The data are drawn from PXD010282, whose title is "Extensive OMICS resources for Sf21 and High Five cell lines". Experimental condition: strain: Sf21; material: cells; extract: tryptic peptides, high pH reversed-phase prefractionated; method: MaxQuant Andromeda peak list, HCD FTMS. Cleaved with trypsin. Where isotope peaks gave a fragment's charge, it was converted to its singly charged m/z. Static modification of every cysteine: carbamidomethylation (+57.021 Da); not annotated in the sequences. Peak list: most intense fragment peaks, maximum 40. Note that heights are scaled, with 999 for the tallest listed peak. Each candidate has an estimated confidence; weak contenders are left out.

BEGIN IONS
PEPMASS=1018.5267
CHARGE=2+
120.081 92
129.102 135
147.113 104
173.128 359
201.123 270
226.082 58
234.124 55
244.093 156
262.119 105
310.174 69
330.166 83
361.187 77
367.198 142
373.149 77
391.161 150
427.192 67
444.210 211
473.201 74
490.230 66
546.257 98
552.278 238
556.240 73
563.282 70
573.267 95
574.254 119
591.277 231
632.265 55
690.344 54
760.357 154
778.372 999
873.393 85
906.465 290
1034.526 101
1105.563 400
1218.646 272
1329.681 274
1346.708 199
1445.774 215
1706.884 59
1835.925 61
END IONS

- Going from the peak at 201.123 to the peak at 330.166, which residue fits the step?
  The separation is 129.043, consistent with glutamate (E) at residue mass 129.043.

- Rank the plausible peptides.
  TVENFVQLAQKPEGQGYK
Match probability: 99%

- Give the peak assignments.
  778.372: y7
1105.563: y10
173.128: a2
906.465: y8
1329.681: y12-NH3
1218.646: y11
201.123: b2
552.278: y5
591.277: b5
1445.774: y13
444.210: b4
1346.708: y12
244.093: int(EN)
760.357: y7-H2O
391.161: int(ENF)
367.198: y3
129.102: y1-H2O
574.254: b5-NH3
262.119: int(NF)
147.113: y1
1034.526: y9
573.267: b5-H2O
120.081: imm(F)
330.166: b3
373.149: int(ENF-H2O)
361.187: int(NFV)
563.282: a5
310.174: y2
490.230: int(VENF)
1835.925: y16
1706.884: y15
226.082: int(EN-H2O)
632.265: int(PEGQGY)
234.124: int(NF-CO)
690.344: b6

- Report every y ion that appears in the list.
  y1, y2, y3, y5, y7, y8, y9, y10, y11, y12, y13, y15 and y16.